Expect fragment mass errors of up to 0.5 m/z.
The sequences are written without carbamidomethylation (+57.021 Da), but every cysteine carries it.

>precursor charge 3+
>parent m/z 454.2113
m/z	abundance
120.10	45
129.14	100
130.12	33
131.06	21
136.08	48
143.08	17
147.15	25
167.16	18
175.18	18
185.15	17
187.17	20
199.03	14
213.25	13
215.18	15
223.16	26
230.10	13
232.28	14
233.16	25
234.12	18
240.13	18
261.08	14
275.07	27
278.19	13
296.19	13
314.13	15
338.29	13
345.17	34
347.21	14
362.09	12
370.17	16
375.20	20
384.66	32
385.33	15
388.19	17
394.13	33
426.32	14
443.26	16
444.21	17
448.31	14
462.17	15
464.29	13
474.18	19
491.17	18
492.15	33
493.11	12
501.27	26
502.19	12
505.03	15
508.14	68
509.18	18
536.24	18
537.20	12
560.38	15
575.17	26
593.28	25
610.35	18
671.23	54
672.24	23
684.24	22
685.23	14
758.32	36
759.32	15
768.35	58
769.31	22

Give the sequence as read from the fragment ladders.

Since the precursor at m/z 454.2113 has charge 3+, its neutral mass is 1359.612 Da.

y series, reading in from the C-terminus, initial value water plus a proton (19.018):
y1 147.15: +128.13 = K/Q
y2 234.12: +86.97 = S
y3 394.13: +160.01 = C(+57.02)
y4 508.14: +114.01 = N
y5 671.23: +163.09 = Y
y6 768.35: +97.12 = P
Subtract the last y ion from the whole peptide (MH+): 592.27 = residues not identified by this step

For the b series, read from the N-terminus and start from a proton (1.007):
b2 230.10: +229.09 = possibly D + N, or K/Q + T
b3 345.17: +115.07 = D
b4 492.15: +146.98 = F
b5 593.28: +101.13 = T

Putting the steps together: {229.09}DFTPYNCS(K/Q). This is not a full sequence.

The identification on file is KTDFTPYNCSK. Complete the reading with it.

KT weighs 229.143, for the gap of 229.09.
The peptide's calculated mass is 1359.613 Da.

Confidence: 0.99
Fragment ions:
120.10  imm. F
129.14  y1-H2O
136.08  imm. Y
147.15  y1
230.10  b2
234.12  y2
345.17  b3
384.66  y6++
394.13  y3
474.18  b4-H2O
491.17  y4-NH3
492.15  b4
493.11  b4 isotope
508.14  y4
509.18  y4 isotope
593.28  b5
671.23  y5
672.24  y5 isotope
768.35  y6
769.31  y6 isotope